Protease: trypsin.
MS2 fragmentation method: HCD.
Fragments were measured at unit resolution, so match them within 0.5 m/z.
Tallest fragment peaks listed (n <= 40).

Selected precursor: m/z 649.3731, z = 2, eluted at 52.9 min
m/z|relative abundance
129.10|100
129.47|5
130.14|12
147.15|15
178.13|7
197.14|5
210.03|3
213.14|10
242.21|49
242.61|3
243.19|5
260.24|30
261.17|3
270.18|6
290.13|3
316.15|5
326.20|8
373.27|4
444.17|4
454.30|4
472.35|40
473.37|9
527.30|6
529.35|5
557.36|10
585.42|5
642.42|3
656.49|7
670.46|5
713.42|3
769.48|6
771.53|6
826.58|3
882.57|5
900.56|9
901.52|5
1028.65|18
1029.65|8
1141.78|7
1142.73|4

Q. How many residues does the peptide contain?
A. It contains 11 residues.

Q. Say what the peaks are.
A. 147.15 (y(1)), 260.24 (y(2)), 472.35 (y(4)), 585.42 (y(5)), 656.49 (y(6)), 771.53 (y(7)), 900.56 (y(8)), 1028.65 (y(9)), 1141.78 (y(10)), 270.18 (b(2)), 527.30 (b(4)), 642.42 (b(5)), 713.42 (b(6)), 826.58 (b(7)), 454.30 (y(4)-H2O), 882.57 (y(8)-H2O), 129.10 (a(1)), 242.21 (a(2)), 473.37 (y(4) M+1), 901.52 (y(8) M+1), 1029.65 (y(9) M+1), 1142.73 (y(10) M+1)

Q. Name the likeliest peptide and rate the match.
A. (cam)-VLKEDALPDLK
P(correct): 0.85
Other contenders: another sequence or form (prob. 0.15)

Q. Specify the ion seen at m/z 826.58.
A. m/z: 826.58 | Ion: b(7) | Description: the first 7 residues (VLKEDAL), charge 1+